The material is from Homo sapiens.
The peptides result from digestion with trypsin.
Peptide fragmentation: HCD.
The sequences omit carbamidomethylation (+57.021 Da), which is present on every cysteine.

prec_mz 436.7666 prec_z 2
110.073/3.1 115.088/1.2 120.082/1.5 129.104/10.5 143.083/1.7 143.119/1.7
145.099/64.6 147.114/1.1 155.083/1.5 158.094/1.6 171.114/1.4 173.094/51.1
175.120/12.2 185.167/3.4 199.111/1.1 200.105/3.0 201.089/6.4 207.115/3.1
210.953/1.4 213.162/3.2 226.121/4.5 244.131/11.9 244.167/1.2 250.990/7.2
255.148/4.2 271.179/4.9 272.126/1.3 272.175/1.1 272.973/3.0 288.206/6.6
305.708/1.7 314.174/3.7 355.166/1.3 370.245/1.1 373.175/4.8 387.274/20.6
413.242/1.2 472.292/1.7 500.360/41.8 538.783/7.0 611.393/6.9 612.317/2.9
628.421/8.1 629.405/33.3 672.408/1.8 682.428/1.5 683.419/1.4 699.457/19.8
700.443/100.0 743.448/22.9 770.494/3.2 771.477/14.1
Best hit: TAAQ(deam)IVLR
Probability: 0.99
Formula: C38H69N11O12; Mass error: +6.8 ppm; Share of listed intensity explained: 77%; Backbone bonds with an ion: 7 of 7; Protein match: Aldo-keto reductase family 1 member D1 (AKR1D1, P51857); Measured neutral mass: 871.519 Da; Order taken from the database: none
Annotated peaks: 115.088: AA-CO internal | 143.083: AA internal | 145.099: a2 | 155.083: b2-H2O | 158.094: y1-NH3 | 173.094: b2 | 175.120: y1 | 185.167: IV-CO internal | 201.089: AQ(deam) internal | 213.162: IV internal | 226.121: b3-H2O | 244.131: b3 | 271.179: y2-NH3 | 272.126: AAQ(deam) internal | 288.206: y2 | 314.174: AQ(deam)I internal | 355.166: b4-H2O | 370.245: y3-NH3 | 373.175: b4 | 387.274: y3 | 413.242: AQ(deam)IV internal | 500.360: y4 | 629.405: y5 | 683.419: y6-NH3 | 700.443: y6 | 771.477: y7